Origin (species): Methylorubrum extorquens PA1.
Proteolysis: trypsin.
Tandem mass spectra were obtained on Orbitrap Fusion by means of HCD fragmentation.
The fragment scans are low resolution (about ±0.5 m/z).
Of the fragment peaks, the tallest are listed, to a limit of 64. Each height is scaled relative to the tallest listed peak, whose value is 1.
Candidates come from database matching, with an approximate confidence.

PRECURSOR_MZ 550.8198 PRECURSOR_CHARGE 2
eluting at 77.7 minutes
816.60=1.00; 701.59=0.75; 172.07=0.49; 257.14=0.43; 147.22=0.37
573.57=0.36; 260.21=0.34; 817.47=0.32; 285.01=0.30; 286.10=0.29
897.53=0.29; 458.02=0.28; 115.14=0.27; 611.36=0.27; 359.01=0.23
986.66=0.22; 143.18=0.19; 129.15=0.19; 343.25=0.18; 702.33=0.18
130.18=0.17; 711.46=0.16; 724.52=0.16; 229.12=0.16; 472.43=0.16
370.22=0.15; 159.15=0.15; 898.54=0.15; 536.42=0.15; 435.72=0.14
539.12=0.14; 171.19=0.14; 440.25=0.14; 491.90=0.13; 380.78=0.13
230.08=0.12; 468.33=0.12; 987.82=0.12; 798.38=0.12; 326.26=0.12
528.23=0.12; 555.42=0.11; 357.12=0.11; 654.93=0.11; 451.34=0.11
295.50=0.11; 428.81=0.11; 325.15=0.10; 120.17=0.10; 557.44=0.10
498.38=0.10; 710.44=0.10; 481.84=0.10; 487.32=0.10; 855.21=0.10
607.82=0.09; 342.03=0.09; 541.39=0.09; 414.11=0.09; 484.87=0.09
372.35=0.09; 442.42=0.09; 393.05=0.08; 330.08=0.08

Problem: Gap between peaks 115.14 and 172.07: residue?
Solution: Observed 56.93, residue mass 57.02, matched to glycine (G).

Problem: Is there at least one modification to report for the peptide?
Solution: Yes, specifically carbamylation on the N-terminus.

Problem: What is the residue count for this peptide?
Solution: 11 residues.

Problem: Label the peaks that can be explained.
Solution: 147.22 -> y1; 260.21 -> y2; 472.43 -> y4; 573.57 -> y5; 701.59 -> y7; 816.60 -> y8; 986.66 -> y10; 115.14 -> b1; 172.07 -> b2; 528.23 -> b6; 129.15 -> y1-H2O; 555.42 -> y5-H2O; 611.36 -> b7-H2O; 724.52 -> b8-H2O; 257.14 -> a3; 372.35 -> a4; 817.47 -> y8 13C; 987.82 -> y10 13C

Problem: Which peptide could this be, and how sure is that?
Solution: [Carbamyl]-AGLDGATLVIK (confidence 0.85)

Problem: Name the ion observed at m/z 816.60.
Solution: You are looking at y8 at m/z 816.60, which corresponds to the last 8 residues (DGATLVIK), charge 1+.

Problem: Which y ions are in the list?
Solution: y1, y2, y4, y5, y7, y8 and y10.

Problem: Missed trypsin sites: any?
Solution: No, none.